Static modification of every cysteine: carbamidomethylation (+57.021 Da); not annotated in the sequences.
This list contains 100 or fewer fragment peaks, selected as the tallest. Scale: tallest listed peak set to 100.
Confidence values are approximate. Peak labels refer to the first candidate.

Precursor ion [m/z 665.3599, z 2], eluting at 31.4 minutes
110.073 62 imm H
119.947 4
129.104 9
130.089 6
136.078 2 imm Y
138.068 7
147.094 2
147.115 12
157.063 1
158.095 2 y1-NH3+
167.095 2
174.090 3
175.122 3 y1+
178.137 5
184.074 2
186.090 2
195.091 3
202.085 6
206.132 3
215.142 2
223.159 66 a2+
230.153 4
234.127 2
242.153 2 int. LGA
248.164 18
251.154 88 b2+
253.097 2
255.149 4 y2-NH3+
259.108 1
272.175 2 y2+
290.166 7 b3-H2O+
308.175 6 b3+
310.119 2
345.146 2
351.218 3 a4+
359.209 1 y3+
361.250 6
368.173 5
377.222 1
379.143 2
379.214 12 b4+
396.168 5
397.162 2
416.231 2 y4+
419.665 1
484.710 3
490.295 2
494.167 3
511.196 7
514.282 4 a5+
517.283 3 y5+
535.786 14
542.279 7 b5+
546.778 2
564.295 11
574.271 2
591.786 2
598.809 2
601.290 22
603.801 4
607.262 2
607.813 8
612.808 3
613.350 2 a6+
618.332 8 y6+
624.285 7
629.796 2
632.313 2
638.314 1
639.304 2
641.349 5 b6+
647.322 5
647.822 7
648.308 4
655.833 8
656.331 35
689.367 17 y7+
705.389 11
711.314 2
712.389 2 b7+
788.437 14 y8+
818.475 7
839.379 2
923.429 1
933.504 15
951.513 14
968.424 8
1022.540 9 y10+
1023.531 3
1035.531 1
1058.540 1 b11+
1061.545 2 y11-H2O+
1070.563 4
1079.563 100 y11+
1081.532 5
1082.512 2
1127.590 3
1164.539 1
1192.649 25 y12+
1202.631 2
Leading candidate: HLGAYVATTGSPR, 0.99
Monoisotopic mass: 1328.6837 Da; Bond coverage: 12 of 12; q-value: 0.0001; Measured neutral mass: 1328.705 Da
Probably co-isolated: NSGHDISQELTK, 2+, precursor 664.84. Ions: y1+ 147.115, b2+ 202.085, y2+ 248.164, b3+ 259.108, y3+ 361.250, b4+ 396.168, y4+ 490.295, b5+ 511.196, b6+ 624.285, y6+ 705.389, b7+ 711.314, y7+ 818.475, b8+ 839.379, y8+ 933.504, b9+ 968.424, y9+ 1070.563, y10+ 1127.590

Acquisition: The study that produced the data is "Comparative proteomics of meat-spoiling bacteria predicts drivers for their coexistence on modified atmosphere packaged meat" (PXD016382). Recorded for this sample: material: bacterial cells; medium: meat simulation medium; time: exponential growth phase. Protease: trypsin. Precursors were fragmented using HCD; instrument: Q Exactive HF-X.